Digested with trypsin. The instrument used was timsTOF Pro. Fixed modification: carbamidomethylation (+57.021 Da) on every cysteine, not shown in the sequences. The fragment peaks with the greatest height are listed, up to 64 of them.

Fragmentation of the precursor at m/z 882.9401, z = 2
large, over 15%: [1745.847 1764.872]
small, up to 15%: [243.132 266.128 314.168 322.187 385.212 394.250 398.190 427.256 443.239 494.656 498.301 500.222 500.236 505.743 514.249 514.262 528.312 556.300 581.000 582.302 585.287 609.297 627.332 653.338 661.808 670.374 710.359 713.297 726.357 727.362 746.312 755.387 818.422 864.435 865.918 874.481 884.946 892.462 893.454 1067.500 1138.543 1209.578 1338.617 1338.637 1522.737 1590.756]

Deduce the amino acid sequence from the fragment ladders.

Precursor (2+) at m/z 882.9401: neutral mass 1763.866 Da.

y series (read from the C-terminus; start 19.018, water plus a proton):
y2 322.187: +303.169 = a gap (could be F + R, in either order)
y4 582.302: +260.115 = a gap (could be L/I + M(+15.99), or P + Y, in either order)
y5 653.338: +71.036 = A
y6 710.359: +57.021 = G
y 1067.500: +357.141 = a gap that this step does not resolve
y 1138.543: +71.043 = A
y 1209.578: +71.035 = A
y 1338.617: +129.039 = E
y 1522.737: +184.120 = a gap (could be A + L/I, in either order)
Beyond the last y ion, up to the whole peptide (MH+): 242.14 = a gap (could be E + L/I, or K + N, in either order)

b ladder, read from the N-terminal end, beginning with a proton (1.007):
b2 243.132: +242.125 = a gap (could be E + L/I, or K + N, in either order)
b3 314.168: +71.036 = A
b4 427.256: +113.088 = L/I
b5 556.300: +129.044 = E
b6 627.332: +71.032 = A
b 755.387: +128.055 = a gap (could be Q, or A + G, in either order)
b 1590.756: +835.369 = a gap that this step does not resolve
Last b ion to MH+ minus water: 156.11 = R

Joining the ladders at b 755.387 and y 1067.500: 57.01 = G
Joining the ladders at b 755.387 and y 710.359: 300.13 = a gap (could be H + Y, or N + W, in either order)
Joining the ladders at b 1590.756 and y 322.187: 147.06 = F

Together the steps give [242.125]ALEAAG[300.13]GA[260.115]FR, with each open stretch written as its mass. Each L may be isoleucine.

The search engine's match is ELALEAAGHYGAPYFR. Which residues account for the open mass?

242.125 Da is EL, whose residues add up to 242.127.
300.13 Da is HY, whose residues add up to 300.122.
260.115 Da is PY, whose residues add up to 260.116.
Calculated mass 1763.863 Da; observed 1763.866 Da.

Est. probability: 99%
Peak assignments:
b2 243.132
b3 314.168
y2 322.187
b4 427.256
y8^2 505.743
b5 556.300
y4 582.302
b6 627.332
y5 653.338
y6 710.359
y13^2 726.357
b8 755.387
y15^2 818.422
y9 1067.500
y10 1138.543
y11 1209.578
y12 1338.617
y14 1522.737
b15 1590.756
p 1764.872